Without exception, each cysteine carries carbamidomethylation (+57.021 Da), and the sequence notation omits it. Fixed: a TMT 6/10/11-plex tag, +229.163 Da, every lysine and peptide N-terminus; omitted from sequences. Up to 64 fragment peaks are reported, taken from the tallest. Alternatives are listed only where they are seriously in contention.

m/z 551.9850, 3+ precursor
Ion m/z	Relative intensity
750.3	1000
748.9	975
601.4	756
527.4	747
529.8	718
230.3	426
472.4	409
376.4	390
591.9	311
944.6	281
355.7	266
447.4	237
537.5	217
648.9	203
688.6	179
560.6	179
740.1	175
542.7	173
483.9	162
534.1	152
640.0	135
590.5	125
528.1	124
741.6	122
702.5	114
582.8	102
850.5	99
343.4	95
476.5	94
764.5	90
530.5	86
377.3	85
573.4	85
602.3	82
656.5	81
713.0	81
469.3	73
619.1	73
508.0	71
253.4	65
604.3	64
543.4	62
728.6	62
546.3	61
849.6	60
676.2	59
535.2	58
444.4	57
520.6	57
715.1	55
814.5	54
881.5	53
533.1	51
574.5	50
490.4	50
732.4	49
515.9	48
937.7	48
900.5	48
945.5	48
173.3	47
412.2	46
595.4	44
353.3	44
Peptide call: LEETLEQLAK, carrying a sodium ion in place of a proton (+21.982 Da) at an undetermined site
How sure: 45%
Other candidates: LEETIEQLAK and a sodium ion in place of a proton (+21.982 Da), position not fixed by the fragments, 45%
I/L variants: identical fragment masses.
Observed mass: 1652.933 Da
Peak annotations (best match): 601.4 -> b3 | 527.4 -> y7++ | 472.4 -> b2 | 376.4 -> y1 | 591.9 -> y8++ | 447.4 -> y2 | 688.6 -> y4 | 560.6 -> y3 | 483.9 -> b6++ | 640.0 -> b9++ | 702.5 -> b4 | 343.4 -> b1 | 377.3 -> y1 M+1 | 573.4 -> a3 | 602.3 -> b3 M+1 | 656.5 -> y9++ | 604.3 -> b8++ | 444.4 -> a2 | 595.4 -> b8-H2O++

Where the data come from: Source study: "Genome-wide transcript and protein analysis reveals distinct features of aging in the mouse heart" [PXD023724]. Sample origin: Mus musculus. The sample: strain: Diversity Outbred; material: heart; mixed in run: 10 mice of ages 6, 12 and 18 months, both sexes. The digestion used trypsin. Acquired on Orbitrap Fusion with CID. Fragment masses are of low resolution, good to about 0.5 m/z.